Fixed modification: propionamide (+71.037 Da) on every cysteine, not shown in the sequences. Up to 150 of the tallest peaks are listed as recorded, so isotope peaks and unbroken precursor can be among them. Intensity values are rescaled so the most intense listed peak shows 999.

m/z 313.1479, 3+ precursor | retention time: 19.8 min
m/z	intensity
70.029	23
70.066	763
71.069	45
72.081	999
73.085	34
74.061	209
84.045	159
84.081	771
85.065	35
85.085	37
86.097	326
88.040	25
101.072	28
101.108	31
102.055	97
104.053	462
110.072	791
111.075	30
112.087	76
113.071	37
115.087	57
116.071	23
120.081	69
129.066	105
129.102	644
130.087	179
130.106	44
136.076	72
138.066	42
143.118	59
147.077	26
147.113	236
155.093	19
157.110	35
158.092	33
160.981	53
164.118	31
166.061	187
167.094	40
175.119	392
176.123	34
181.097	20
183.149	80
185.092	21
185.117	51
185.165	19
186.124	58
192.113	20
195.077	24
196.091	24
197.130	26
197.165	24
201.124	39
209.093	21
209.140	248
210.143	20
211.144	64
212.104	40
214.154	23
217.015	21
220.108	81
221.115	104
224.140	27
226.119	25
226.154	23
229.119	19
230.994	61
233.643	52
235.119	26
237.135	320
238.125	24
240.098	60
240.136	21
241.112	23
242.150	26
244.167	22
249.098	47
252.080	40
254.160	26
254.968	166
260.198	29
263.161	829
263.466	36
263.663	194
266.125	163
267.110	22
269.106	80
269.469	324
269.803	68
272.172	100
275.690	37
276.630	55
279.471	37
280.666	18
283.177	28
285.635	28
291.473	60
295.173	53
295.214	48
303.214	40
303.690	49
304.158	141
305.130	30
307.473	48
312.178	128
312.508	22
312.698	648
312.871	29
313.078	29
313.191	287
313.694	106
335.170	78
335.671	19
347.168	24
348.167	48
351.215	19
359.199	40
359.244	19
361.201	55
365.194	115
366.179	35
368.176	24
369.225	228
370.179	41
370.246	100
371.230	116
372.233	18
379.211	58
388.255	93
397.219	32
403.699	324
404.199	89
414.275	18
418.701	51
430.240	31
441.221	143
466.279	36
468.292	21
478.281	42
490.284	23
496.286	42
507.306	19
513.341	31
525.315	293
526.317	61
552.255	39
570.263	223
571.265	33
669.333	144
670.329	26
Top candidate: MHVEHER
Probability correct: 99%
Modified residues: none; Precursor error: -1.8 ppm; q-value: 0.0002; Neutral mass: 936.422 Da; Stretches of unproven order: none
Matched peaks: imm V = 72.081, imm H = 110.072, imm M = 104.053, y1 = 175.119, y6+++ = 269.469, y6++ = 403.699, y4 = 570.263, imm E-H2O = 84.045, y5 = 669.333, y3 = 441.221, y2 = 304.158, y3++ = 221.115, imm E = 102.055, y6++ 13C = 404.199, b2 = 269.106, y5++ = 335.170, imm R-NH3 = 112.087, y6+++ 13C = 269.803, y4-H2O++ = 276.630, p-NH3+++ = 307.473, int(HVE-H2O) = 348.167, y4-H2O = 552.255, y1-H2O = 157.110, int(HVE) = 366.179, y1 13C = 176.123, imm V 13C = 73.085, y1-NH3 = 158.092, y4 13C = 571.265, imm H 13C = 111.075, y4++ = 285.635, b3 = 368.176, a2 = 241.112, y5++ 13C = 335.671

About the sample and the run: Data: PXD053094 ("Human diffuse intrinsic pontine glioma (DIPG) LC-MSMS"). In terms of species, the sample is from Homo sapiens. Sample conditions: material: anti-Flag immunoprecipitate from whole-cell lysate; extract: Flag affinity pull-down, SDS-PAGE gel bands. Proteins were cut into peptides with trypsin. Mass spectrometer Q Exactive HF, fragmentation HCD.